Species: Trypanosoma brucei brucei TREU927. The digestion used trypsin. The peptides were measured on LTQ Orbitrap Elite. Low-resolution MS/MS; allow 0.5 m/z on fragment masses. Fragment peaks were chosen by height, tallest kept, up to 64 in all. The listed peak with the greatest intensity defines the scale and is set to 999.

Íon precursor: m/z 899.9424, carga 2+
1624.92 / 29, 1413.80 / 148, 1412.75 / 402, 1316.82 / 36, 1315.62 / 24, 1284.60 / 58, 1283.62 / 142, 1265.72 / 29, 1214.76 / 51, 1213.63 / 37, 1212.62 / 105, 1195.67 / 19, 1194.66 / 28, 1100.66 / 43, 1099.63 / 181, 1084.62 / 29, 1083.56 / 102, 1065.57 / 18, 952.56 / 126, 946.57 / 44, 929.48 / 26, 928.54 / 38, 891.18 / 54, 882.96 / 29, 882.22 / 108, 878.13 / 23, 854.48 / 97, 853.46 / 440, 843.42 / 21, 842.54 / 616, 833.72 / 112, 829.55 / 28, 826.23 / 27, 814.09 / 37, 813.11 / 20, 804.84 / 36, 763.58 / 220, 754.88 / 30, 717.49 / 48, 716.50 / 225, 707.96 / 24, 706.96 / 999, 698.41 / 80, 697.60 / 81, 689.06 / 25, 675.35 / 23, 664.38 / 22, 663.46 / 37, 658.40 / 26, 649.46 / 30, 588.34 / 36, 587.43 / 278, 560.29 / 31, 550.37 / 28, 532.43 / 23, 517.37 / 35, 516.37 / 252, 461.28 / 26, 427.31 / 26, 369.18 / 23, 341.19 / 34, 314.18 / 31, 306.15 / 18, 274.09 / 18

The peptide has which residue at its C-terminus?
R = arginine.

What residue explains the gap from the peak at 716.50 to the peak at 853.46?
The residue matching the gap of 136.96 is histidine (H), residue mass 137.06.

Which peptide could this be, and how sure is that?
DGTLPTDFVHEAPLMR - 99%

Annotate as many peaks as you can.
  306.15 y2
  516.37 y4
  587.43 y5
  716.50 y6
  853.46 y7
  952.56 y8
  1099.63 y9
  550.37 y9^2
  1214.76 y10
  1315.62 y11
  658.40 y11^2
  1412.75 y12
  706.96 y12^2
  763.58 y13^2
  814.09 y14^2
  842.54 y15^2
  274.09 b3
  946.57 b9
  1083.56 b10
  1212.62 b11
  1283.62 b12
  1624.92 b15
  833.72 y15-H2O^2
  369.18 b4-H2O
  829.55 b8-H2O
  928.54 b9-H2O
  1065.57 b10-H2O
  1194.66 b11-H2O
  1265.72 b12-H2O
  891.18 precursor-H2O^2
  517.37 y4 iso1
  588.34 y5 iso1
  717.49 y6 iso1
  854.48 y7 iso1
  929.48 b9-H2O iso1
  1084.62 b10 iso1
  1100.66 y9 iso1
  1195.67 b11-H2O iso1
  1213.63 b11 iso1
  1284.60 b12 iso1
  1413.80 y12 iso1

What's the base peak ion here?
The peak at m/z 706.96 belongs to y12^2, i.e. the last 12 residues (PTDFVHEAPLMR), charge 2+.